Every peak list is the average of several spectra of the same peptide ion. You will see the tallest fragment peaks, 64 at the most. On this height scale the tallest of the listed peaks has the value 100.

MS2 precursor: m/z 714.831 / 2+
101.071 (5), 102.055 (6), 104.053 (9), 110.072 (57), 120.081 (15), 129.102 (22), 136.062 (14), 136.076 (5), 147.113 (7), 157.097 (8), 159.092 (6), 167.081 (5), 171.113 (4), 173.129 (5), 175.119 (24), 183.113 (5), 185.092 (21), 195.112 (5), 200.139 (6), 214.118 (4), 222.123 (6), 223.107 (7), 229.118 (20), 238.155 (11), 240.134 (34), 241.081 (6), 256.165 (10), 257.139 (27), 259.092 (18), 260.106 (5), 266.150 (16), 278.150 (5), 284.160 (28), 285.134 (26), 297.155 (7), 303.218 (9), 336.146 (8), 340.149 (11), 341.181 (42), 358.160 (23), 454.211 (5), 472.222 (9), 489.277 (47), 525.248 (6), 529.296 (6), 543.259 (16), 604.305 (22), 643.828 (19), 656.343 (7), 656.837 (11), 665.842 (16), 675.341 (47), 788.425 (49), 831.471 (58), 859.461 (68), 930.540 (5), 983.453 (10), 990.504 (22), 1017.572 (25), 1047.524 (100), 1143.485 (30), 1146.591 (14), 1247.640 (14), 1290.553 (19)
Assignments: 175.119 (y1+ +R); 489.277 (y4+ +SLN); 604.305 (y5+ +D); 675.341 (y6+ +A); 788.425 (y7+ +L); 859.461 (y8+ +A); 990.504 (y9+ +M); 1047.524 (y10+ +G); 1146.591 (y11+ +V); 1247.640 (y12+ +T); 185.092 (b2-H3PO4+); 284.160 (b3-H3PO4+); 341.181 (b4-H3PO4+); 472.222 (b5-H3PO4+); 543.259 (b6-H3PO4+); 656.343 (b7-H3PO4+); 665.842 (precursor-H3PO4++); 129.102 (internal VG-CO); 157.097 (internal VG); 256.165 (internal ALA); 260.106 (internal GMA); 104.053 (imm M)
Rank 1: T[+79.9663]TVGMALADSLNR (confidence 0.60); alternatively TT[+79.9663]VGMALADSLNR (confidence 0.40)
These differ only in where the modification sits.
From protein: Shikimate kinase 2 (aroL, P0A6E1) | Species: Escherichia coli

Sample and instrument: Organism: Escherichia coli. Note that fragmentation was by HCD.